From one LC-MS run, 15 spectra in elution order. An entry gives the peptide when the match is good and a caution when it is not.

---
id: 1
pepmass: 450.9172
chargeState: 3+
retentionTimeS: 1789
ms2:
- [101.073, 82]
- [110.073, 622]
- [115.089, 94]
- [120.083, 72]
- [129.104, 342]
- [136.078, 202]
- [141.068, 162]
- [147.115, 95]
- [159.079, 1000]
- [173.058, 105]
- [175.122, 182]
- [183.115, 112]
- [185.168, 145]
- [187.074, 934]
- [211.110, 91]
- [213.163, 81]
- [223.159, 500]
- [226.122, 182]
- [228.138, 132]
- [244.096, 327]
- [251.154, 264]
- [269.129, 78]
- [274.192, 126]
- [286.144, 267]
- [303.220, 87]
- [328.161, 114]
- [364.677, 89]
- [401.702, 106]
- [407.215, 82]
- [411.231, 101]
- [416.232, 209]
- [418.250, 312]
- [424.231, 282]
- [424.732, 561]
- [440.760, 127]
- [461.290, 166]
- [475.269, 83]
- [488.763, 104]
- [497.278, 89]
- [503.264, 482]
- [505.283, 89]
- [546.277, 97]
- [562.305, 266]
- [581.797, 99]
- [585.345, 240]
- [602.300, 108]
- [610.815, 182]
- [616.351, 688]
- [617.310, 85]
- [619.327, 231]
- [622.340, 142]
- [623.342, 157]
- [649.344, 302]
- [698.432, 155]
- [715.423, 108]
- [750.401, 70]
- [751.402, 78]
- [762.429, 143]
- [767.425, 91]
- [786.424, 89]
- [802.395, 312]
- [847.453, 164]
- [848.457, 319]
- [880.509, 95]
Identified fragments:
129.104	y1-H2O
147.115	y1
211.110	b2-NH3
228.138	b2
440.760	y8²⁺
497.278	y5
505.283	y9²⁺
562.305	y10²⁺
610.815	y11-NH3²⁺
619.327	y11²⁺
750.401	y7-NH3
767.425	y7
880.509	y8
Best match: LNNELNRPVD[Dehydrated]GK 35%

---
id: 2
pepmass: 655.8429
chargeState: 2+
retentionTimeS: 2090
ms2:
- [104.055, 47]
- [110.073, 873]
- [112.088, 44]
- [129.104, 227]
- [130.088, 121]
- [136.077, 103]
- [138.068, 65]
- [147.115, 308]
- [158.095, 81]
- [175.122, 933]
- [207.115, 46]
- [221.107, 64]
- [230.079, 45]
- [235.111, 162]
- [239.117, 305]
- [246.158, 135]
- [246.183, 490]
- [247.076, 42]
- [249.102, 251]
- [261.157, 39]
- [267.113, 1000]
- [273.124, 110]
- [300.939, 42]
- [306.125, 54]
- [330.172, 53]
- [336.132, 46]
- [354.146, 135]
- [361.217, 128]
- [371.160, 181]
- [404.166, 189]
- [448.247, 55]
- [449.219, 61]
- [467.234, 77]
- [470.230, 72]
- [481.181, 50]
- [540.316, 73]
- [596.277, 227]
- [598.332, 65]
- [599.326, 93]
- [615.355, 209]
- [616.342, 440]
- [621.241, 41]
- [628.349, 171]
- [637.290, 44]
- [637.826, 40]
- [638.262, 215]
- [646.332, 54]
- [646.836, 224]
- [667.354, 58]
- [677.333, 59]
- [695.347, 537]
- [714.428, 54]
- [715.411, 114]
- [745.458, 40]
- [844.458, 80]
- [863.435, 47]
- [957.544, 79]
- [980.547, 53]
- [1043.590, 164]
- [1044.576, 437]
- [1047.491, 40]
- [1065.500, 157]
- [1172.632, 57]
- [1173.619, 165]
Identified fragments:
110.073	immonium H
129.104	y1-H2O
130.088	y1-NH3
147.115	y1
239.117	a2
246.183	y2
249.102	b2-H2O
267.113	b2
330.172	internal ESL
336.132	b3-H2O
354.146	b3
361.217	y3
371.160	internal PASN[Deamidated]
448.247	y4
449.219	b4-H2O
467.234	b4
470.230	internal PASN[Deamidated]V
596.277	b5
598.332	y6-H2O
616.342	y6
646.836	p-H2O²⁺
667.354	a6
677.333	b6-H2O
695.347	b6
715.411	y7
844.458	y8
863.435	b8
957.544	y9
1044.576	y10
1047.491	b10-H2O
1065.500	b10
1173.619	y11
Best match: HESLEVPASN[Deamidated]VK 99%
PTMs: deamidation on N10; Calculated mass: 1309.6514 Da; Error: +15.1 ppm; Bond coverage: 10 of 11; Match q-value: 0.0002; Organism: Brochothrix thermosphacta; Residues whose order the peaks leave open: P7-A8

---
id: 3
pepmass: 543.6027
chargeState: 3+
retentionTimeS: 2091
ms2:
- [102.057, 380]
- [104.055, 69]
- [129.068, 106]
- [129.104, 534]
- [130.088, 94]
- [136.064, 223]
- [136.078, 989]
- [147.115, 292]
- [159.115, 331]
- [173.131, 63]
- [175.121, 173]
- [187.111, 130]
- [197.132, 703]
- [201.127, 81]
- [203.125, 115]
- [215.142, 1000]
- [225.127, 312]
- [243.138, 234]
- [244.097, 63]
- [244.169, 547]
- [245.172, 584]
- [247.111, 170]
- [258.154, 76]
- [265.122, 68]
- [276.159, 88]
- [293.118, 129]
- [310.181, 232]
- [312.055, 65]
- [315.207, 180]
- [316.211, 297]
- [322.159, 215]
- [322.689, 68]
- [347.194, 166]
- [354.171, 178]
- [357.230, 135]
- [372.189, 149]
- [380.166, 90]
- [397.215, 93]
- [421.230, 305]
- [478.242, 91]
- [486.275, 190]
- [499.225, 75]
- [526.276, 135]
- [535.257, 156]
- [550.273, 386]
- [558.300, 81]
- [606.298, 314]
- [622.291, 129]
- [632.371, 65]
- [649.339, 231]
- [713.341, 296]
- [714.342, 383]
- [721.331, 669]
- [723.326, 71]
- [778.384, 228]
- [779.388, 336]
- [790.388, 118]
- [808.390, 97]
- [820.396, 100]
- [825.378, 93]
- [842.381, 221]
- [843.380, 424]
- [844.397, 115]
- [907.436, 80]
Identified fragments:
102.057	immonium E
104.055	immonium M
129.104	y1-H2O
130.088	y1-NH3
136.078	immonium Y
147.115	y1
159.115	a2
187.111	b2
244.097	internal N[Deamidated]AG
276.159	y2
315.207	b3
347.194	y3
478.242	y4
558.300	b6
606.298	y6
721.331	y7
790.388	b8-H2O
808.390	b8
820.396	y8
907.436	y9
Best match: SVKN[Deamidated]AGYSVDGAMAEK at M+1 90%
PTMs: deamidation on N4; Calculated mass: 1626.7559 Da; Bond coverage: 11 of 15; Residues whose order the peaks leave open: S1-V2, N4-G6, G11-A12

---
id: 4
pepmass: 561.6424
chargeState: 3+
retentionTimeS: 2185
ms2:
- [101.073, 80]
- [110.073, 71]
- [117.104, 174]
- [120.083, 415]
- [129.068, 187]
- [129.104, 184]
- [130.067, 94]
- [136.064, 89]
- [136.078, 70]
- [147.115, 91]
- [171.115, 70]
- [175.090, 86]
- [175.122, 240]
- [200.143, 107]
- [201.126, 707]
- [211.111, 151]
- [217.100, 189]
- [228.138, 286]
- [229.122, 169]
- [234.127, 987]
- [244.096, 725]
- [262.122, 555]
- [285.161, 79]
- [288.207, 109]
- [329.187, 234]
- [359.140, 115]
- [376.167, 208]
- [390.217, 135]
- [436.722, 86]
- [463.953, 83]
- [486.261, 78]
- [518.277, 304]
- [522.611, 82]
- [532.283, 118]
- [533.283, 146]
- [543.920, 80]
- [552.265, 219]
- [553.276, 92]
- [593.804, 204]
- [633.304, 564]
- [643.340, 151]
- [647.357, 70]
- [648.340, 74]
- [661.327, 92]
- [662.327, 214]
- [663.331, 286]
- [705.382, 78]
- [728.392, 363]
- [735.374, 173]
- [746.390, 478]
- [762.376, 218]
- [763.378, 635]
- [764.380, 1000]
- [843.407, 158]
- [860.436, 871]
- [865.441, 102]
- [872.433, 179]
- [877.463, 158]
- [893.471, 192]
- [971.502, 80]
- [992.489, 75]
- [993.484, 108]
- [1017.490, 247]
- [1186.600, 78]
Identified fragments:
101.073	immonium Q
110.073	immonium H
175.122	y1
200.143	a2
211.111	b2-NH3
228.138	b2
285.161	b3
436.722	y8²⁺
486.261	y9²⁺
593.804	y12²⁺
643.340	y13²⁺
648.340	y6
728.392	y15²⁺
735.374	y7
746.390	b16-NH3²⁺
872.433	y8
971.502	y9
1186.600	y12
Best match: VQGLVSGAVHSTGDTVR 99%
PTMs: none; Calculated mass: 1681.8747 Da; Error: +18.2 ppm; Bond coverage: 9 of 16; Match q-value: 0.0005; Organism: Brochothrix thermosphacta; Residues whose order the peaks leave open: V1-Q2, S6-A8, T12-V16

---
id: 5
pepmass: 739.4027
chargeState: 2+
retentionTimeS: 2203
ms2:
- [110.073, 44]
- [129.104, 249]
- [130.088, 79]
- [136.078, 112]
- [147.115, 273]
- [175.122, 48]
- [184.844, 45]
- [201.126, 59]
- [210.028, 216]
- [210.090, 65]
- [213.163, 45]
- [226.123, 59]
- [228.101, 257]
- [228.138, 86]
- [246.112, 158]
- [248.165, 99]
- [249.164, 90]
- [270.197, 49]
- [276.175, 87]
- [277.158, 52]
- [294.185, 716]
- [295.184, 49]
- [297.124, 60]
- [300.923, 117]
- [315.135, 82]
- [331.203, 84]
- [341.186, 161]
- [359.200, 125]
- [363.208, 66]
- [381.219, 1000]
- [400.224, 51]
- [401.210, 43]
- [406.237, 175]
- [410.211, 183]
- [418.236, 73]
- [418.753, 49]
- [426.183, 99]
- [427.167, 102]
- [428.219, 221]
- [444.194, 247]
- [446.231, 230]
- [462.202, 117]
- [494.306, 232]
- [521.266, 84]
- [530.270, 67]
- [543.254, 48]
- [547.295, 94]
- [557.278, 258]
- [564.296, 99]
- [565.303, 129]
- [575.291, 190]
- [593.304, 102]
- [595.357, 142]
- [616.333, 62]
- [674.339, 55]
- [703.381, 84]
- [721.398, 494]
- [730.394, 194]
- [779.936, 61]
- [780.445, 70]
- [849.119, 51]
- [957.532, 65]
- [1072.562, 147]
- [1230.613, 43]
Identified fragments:
129.104	y1-H2O
130.088	y1-NH3
147.115	y1
248.165	y2
270.197	b2
331.203	y3-H2O
406.237	y4
521.266	y5
730.394	p-H2O²⁺
957.532	b9
1072.562	b10
Best match: RIPSSMTIAN[Deamidated]GTTK 75%

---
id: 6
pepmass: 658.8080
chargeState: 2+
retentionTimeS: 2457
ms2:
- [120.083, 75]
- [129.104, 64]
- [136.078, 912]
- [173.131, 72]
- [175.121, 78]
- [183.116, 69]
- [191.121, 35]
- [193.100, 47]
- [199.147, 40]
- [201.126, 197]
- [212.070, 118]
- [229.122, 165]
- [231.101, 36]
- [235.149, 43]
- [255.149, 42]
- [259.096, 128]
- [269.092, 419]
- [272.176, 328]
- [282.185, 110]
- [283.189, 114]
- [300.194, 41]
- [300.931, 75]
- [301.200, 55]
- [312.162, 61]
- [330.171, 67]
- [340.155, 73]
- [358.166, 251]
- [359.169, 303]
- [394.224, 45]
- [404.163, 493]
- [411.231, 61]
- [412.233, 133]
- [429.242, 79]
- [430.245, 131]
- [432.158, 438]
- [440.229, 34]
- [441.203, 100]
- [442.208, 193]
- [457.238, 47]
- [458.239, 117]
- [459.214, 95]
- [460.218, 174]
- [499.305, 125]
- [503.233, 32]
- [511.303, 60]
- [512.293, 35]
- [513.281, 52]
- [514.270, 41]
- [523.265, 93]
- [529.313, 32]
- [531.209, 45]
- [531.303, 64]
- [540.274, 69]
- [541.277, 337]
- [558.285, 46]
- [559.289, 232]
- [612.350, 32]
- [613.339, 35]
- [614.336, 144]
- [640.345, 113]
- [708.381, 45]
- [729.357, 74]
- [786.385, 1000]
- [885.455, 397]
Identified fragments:
136.078	immonium Y
175.121	y1
212.070	b3
255.149	y2-NH3
269.092	b4
272.176	y2
404.163	a5
432.158	b5
499.305	y4
614.336	y5
729.357	y6
786.385	y7
885.455	y8
Best match: GN[Ammonia-loss]GGYVGDDNIPR 70%

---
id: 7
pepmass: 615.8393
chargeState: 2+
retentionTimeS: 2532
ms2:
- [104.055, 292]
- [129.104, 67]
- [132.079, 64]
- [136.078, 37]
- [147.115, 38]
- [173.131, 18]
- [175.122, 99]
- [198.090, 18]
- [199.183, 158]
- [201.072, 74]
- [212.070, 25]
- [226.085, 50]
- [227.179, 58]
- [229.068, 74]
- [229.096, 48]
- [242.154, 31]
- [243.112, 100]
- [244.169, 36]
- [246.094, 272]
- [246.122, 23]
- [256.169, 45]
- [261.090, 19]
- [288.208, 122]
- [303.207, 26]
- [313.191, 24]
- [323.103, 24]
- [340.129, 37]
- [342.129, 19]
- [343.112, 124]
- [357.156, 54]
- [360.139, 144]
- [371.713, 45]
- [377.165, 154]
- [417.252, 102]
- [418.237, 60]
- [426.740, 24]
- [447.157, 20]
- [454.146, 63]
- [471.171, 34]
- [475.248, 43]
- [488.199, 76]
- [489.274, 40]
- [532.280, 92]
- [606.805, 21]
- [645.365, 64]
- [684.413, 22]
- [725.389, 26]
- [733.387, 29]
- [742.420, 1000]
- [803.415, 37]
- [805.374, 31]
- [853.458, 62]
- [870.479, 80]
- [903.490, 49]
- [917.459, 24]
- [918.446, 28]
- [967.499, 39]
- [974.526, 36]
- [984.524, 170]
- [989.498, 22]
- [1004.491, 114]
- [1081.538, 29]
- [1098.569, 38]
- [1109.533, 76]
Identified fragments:
129.104	y1-H2O
147.115	y1
199.183	a2
227.179	b2
303.207	y3
418.237	y4
489.274	y5
803.415	y7
917.459	y8
1004.491	y9
Best match: ILSNWQAN[Deamidated]GVK 85%
PTMs: deamidation on N8; Calculated mass: 1229.6404 Da; Error: +19.2 ppm; Bond coverage: 7 of 10; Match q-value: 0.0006; Organism: Brochothrix thermosphacta; Residues whose order the peaks leave open: W5-Q6, G9-V10

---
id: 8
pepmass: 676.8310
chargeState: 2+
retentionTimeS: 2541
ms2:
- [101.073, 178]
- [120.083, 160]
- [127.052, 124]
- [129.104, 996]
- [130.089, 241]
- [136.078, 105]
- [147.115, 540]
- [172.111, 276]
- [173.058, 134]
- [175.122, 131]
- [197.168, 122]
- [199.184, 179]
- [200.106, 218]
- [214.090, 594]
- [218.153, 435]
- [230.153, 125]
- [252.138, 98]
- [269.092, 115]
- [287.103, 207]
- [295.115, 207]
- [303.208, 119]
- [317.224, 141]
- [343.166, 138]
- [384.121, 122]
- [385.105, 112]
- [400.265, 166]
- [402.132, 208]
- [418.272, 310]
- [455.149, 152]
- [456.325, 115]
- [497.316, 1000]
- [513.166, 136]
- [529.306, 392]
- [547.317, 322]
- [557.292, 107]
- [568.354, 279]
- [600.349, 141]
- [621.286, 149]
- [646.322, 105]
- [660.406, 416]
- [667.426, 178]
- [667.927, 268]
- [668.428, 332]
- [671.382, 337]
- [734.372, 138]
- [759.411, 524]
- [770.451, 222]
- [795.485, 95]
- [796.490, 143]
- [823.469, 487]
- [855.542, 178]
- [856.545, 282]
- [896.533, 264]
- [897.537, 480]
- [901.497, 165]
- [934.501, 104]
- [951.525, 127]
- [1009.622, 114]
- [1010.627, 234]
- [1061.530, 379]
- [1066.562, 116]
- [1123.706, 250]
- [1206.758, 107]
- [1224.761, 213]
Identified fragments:
101.073	immonium Q
129.104	y1-H2O
130.089	y1-NH3
136.078	immonium Y
147.115	y1
173.058	b2
218.153	y2
269.092	b3-H2O
287.103	b3
317.224	y3
384.121	b4-H2O
385.105	b4-NH3
400.265	y4-H2O
402.132	b4
418.272	y4
513.166	b5-NH3
529.306	y5-H2O
547.317	y5
660.406	y6
823.469	y7
934.501	y8-NH3
951.525	y8
1066.562	y9
Best match: N[Deamidated]GNDQYLETVAK 98%
PTMs: deamidation on N1; Calculated mass: 1351.6256 Da; Error: +16.2 ppm; Bond coverage: 10 of 11; Organism: Brochothrix thermosphacta; Residues whose order the peaks leave open: N1-G2

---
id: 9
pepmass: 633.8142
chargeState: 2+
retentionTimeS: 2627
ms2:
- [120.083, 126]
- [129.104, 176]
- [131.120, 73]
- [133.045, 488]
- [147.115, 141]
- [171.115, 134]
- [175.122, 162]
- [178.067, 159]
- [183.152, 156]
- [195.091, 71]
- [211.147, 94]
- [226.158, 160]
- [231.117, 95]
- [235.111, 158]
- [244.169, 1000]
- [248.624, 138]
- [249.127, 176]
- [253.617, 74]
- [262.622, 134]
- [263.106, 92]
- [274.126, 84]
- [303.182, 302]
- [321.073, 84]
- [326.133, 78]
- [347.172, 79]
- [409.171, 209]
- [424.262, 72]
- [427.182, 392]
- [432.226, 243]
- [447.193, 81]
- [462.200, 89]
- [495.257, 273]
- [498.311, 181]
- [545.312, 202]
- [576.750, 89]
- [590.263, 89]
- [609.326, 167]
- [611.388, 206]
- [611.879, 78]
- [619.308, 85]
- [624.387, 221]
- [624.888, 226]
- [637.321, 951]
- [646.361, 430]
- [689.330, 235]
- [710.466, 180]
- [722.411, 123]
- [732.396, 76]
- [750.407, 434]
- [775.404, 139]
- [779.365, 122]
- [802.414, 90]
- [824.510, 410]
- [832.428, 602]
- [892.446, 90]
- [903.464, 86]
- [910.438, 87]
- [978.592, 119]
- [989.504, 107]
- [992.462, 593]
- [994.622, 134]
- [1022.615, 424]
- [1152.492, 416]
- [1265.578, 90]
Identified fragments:
120.083	immonium F
175.122	y1
235.111	a2
263.106	b2
347.172	y3
447.193	b4-H2O
462.200	y4
590.263	y5
689.330	y6
802.414	y7
903.464	y8
Best match: DFTTIVQN[Deamidated]GDR 90%
PTMs: deamidation on N8; Calculated mass: 1265.5888 Da; Error: +19.8 ppm; Bond coverage: 8 of 10; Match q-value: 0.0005; Organism: Brochothrix thermosphacta; Residues whose order the peaks leave open: D1-F2, G9-D10

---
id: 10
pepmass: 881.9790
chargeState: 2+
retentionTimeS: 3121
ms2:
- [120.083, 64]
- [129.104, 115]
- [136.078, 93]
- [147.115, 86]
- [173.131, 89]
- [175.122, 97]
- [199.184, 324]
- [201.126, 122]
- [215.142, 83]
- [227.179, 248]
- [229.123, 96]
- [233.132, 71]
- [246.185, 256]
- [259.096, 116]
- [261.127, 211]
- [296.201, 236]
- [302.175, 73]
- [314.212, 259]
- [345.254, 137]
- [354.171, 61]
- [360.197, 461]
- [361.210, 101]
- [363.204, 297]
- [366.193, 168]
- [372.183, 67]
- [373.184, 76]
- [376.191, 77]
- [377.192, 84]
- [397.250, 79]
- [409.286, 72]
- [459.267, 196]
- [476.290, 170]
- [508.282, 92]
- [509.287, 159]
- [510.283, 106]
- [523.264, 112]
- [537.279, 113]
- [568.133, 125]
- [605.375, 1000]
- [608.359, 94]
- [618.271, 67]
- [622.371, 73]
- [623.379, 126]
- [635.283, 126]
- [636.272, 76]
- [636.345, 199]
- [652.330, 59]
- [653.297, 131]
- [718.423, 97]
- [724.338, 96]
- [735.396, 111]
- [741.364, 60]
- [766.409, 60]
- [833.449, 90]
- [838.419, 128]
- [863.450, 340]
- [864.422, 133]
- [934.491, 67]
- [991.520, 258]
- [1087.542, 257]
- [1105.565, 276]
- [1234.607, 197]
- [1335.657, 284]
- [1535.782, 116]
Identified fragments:
175.122	y1
199.184	a2
227.179	b2
296.201	b3-H2O
302.175	internal SLT
314.212	b3
363.204	y3
409.286	b4-H2O
459.267	y4-NH3
476.290	y4
718.423	y6
833.449	y7
934.491	y8
991.520	y9
1105.565	y10
1234.607	y11
1335.657	y12
1535.782	y14
Best match: ILSLTENGTDEIISTR at M+1 99%
PTMs: none; Calculated mass: 1760.9156 Da; Bond coverage: 12 of 15; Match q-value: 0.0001; Organism: Brochothrix thermosphacta; Residues whose order the peaks leave open: E11-I12, S14-T15

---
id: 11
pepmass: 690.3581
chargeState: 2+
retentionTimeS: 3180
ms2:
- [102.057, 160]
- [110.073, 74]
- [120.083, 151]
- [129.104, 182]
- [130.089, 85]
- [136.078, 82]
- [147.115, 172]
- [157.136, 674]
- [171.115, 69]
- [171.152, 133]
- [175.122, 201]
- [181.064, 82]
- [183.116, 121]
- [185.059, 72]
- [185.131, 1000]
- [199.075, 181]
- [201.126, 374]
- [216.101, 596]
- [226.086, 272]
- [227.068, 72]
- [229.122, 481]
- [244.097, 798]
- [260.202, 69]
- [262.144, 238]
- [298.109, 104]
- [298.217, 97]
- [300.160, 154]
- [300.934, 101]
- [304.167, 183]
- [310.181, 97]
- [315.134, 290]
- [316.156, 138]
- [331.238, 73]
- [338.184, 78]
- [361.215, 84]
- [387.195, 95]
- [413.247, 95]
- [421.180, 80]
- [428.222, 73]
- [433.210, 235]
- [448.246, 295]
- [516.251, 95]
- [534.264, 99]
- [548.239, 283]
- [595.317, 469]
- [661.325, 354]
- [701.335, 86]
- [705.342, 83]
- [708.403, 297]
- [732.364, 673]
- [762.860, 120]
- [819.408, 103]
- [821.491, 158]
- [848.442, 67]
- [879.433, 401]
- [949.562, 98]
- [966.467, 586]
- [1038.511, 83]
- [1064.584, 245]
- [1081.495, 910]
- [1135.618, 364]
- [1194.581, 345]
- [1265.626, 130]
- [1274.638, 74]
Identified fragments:
102.057	immonium E
120.083	immonium F
157.136	a2
175.122	y1
185.131	b2
201.126	internal ID-CO
229.122	internal ID
298.217	b3
300.160	internal AID
304.167	y2
316.156	internal IDS
387.195	internal AIDS
413.247	b4
421.180	internal DSFA
433.210	y3
548.239	y4
661.325	y5
732.364	y6
879.433	y7
966.467	y8
1081.495	y9
1194.581	y10
1265.626	y11
Best match: LAIDSFALDEER at M+1 99%
PTMs: none; Calculated mass: 1377.6776 Da; Bond coverage: 11 of 11; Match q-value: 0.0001; Residues whose order the peaks leave open: none

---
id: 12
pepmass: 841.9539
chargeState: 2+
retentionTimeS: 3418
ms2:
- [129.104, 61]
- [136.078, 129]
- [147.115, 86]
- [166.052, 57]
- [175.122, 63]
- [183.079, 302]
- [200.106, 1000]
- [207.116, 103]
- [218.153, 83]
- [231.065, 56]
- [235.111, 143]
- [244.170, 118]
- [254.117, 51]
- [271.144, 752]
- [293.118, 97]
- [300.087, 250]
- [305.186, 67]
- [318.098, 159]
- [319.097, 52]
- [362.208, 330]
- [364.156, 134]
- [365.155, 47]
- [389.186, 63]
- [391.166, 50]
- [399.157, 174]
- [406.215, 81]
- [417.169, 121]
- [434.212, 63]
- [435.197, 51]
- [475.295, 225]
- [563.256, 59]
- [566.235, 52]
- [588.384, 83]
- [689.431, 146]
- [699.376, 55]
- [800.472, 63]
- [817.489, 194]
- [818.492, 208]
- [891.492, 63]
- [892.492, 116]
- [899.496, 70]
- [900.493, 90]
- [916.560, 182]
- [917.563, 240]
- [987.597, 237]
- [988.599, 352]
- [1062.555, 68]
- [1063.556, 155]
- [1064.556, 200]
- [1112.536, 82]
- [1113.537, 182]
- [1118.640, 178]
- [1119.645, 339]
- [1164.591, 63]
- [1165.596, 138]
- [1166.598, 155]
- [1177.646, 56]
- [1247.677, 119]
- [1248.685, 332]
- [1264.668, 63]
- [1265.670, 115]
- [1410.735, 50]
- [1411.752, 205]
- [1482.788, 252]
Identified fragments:
129.104	y1-H2O
136.078	immonium Y
147.115	y1
183.079	b2-NH3
200.106	b2
207.116	internal AY-CO
218.153	y2
235.111	internal AY
254.117	b3-NH3
271.144	b3
293.118	internal YE
305.186	y3
362.208	y4
364.156	internal AYE
406.215	a4
434.212	b4
475.295	y5
563.256	b5
588.384	y6
689.431	y7
817.489	y8
818.492	y8+i
916.560	y9
917.563	y9+i
987.597	y10
988.599	y10+i
1118.640	y11
1119.645	y11+i
1247.677	y12
1248.685	y12+i
Best match: AQAYEMAVQTIIGSAK at M+2 99%
PTMs: none; Calculated mass: 1679.8553 Da; Bond coverage: 14 of 15; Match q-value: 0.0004; Organism: Brochothrix thermosphacta; Residues whose order the peaks leave open: A1-Q2

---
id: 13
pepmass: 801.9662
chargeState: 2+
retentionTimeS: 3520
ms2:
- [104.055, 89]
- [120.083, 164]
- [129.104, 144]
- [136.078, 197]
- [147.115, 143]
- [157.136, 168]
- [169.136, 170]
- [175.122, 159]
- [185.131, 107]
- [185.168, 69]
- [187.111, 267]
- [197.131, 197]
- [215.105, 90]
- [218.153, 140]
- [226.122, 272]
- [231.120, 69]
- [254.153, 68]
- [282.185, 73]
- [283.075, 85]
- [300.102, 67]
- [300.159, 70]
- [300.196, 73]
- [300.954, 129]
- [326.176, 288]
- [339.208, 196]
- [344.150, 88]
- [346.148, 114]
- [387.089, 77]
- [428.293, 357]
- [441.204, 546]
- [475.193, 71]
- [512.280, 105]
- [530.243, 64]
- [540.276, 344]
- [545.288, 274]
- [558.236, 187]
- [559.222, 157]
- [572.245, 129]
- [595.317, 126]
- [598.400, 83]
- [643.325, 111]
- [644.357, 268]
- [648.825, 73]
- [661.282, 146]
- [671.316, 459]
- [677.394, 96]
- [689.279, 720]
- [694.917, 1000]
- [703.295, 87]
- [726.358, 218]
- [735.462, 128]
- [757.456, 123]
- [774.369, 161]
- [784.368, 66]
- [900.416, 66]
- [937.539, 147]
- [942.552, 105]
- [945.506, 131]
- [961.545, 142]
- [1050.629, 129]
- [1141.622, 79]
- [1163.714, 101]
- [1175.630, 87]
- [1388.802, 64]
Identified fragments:
129.104	y1-H2O
147.115	y1
187.111	a2
215.105	b2
218.153	y2
282.185	internal PLA
339.208	internal PQL
428.293	y4
598.400	y6
694.917	y12²⁺
735.462	y7
937.539	y8
1050.629	y9
1163.714	y10
1175.630	b10
Best match: DVPQLIW[Oxidation]HGLPLAK 75%

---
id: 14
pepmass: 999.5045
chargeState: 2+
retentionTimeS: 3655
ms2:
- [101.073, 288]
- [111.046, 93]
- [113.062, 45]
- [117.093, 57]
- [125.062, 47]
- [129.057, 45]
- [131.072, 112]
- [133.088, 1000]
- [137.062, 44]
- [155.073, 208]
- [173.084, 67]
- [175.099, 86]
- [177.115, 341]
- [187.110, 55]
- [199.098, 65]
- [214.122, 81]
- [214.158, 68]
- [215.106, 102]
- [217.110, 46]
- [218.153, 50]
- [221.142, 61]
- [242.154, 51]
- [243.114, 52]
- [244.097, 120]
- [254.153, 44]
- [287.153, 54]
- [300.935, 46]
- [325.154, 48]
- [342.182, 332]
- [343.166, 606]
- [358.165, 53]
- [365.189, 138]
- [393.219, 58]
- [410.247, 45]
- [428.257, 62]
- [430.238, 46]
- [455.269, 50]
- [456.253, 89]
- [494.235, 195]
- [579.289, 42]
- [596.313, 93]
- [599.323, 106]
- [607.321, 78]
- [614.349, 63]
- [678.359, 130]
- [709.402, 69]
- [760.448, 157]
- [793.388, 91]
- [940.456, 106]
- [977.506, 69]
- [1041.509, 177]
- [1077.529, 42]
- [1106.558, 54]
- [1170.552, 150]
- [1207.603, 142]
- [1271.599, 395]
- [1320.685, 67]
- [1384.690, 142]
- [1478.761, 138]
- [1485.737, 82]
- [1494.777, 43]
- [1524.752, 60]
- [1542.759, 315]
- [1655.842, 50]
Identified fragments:
101.073	immonium Q
187.110	a2
214.158	internal QI-CO
215.106	b2
218.153	y2
242.154	internal QI
244.097	internal N[Deamidated]Q
325.154	b3-H2O
343.166	b3
365.189	y3
428.257	a4
430.238	y4-CH4SO
456.253	b4
494.235	y4
596.313	b6-H2O
607.321	y5
678.359	y6
709.402	b7-H2O
793.388	y7
940.456	y8
977.506	y9-CH4SO
1041.509	y9
1106.558	y10-CH4SO
1170.552	y10
1207.603	y11-CH4SO
1271.599	y11
1320.685	y12-CH4SO
1384.690	y12
1478.761	y14-CH4SO
1485.737	y13
1524.752	y14-H2O
1542.759	y14
1655.842	y15
Best match: VN[Deamidated]QIGTLTETFDAIEM[Oxidation]AK 90%; or VNQ[Deamidated]IGTLTETFDAIEM[Oxidation]AK 5%
These differ only in where the modification sits.
PTMs: deamidation on N2 and oxidation on M16; Calculated mass: 1996.9663 Da; Error: +14.1 ppm; Bond coverage: 15 of 17; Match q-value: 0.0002; Residues whose order the peaks leave open: V1-N2, A17-K18

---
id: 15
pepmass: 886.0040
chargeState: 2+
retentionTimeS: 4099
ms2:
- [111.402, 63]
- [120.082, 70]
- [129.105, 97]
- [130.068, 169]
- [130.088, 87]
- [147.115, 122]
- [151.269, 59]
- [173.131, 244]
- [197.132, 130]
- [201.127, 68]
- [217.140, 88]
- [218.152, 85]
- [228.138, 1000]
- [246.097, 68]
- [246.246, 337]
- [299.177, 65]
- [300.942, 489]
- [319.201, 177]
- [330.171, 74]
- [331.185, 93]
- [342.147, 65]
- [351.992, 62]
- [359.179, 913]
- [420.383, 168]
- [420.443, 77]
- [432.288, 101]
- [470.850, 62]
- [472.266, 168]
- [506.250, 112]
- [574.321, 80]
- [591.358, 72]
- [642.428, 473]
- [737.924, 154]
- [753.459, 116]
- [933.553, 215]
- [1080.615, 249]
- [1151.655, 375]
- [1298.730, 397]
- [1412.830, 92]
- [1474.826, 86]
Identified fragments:
120.082	immonium F
129.105	y1-H2O
130.088	y1-NH3
147.115	y1
201.127	y2-NH3
218.152	y2
228.138	b2
319.201	y3
331.185	a3
342.147	b3-NH3
359.179	b3
432.288	y4
472.266	b4
506.250	internal NMLF
642.428	y6
753.459	y7-NH3
933.553	y8
1080.615	y9
1151.655	y10
1298.730	y11
Best match: INMLFAFYQPLLTAK at M+1 99%
PTMs: none; Calculated mass: 1768.9586 Da; Bond coverage: 11 of 14; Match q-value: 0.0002; Organism: Brochothrix thermosphacta; Residues whose order the peaks leave open: I1-N2, Y8-Q9, P10-L11

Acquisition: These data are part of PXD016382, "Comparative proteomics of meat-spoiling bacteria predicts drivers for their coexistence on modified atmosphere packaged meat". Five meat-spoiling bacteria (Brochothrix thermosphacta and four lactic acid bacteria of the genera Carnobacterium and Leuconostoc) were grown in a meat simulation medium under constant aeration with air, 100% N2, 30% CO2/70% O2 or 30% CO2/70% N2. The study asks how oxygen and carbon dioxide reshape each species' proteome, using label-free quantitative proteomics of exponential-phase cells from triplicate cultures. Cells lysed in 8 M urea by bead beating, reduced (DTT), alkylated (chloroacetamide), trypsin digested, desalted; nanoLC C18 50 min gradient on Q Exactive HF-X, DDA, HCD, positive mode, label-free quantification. Experimental condition: material: bacterial cells; medium: meat simulation medium; time: exponential growth phase. Peptides were generated by digestion with trypsin. The measurements used Q Exactive HF-X as the mass spectrometer and HCD for fragmentation.